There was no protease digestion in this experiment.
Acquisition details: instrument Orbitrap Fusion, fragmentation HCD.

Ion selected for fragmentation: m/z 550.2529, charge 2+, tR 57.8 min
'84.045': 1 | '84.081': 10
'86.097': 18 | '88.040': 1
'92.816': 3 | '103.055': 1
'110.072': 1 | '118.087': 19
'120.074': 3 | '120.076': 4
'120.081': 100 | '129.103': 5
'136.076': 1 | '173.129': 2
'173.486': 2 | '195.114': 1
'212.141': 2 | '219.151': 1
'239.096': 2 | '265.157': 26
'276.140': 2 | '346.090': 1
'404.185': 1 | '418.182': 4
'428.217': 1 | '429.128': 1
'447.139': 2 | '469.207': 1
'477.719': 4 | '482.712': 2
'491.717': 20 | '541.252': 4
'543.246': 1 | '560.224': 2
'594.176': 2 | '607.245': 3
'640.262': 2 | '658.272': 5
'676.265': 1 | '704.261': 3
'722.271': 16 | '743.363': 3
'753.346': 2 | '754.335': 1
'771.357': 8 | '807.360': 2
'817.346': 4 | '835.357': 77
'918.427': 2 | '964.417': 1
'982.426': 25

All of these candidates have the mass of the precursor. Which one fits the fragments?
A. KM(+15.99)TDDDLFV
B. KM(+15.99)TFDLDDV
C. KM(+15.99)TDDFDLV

KM(+15.99)TDDDLFV (A).

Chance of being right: 99%
Peak annotations: y1 118.087 | y2 265.157 | b2 276.140 | b5 607.245 | b6 722.271 | b7 835.357 | b7^2 418.182 | b8 982.426 | b8^2 491.717 | b2-64 212.141 | b4-64 428.217 | b5-64 543.246 | b6-64 658.272 | b6-18 704.261 | b7-64 771.357 | b7-18 817.346 | b8-64 918.427 | b8-18 964.417 | b8-18^2 482.712 | a7 807.360 | p-18^2 541.252 | internal-DDD 346.090 | internal-TDDD 447.139 | Imm-K-17 84.081 | Imm-L/I 86.097 | Imm-D 88.040 | Imm-F 120.081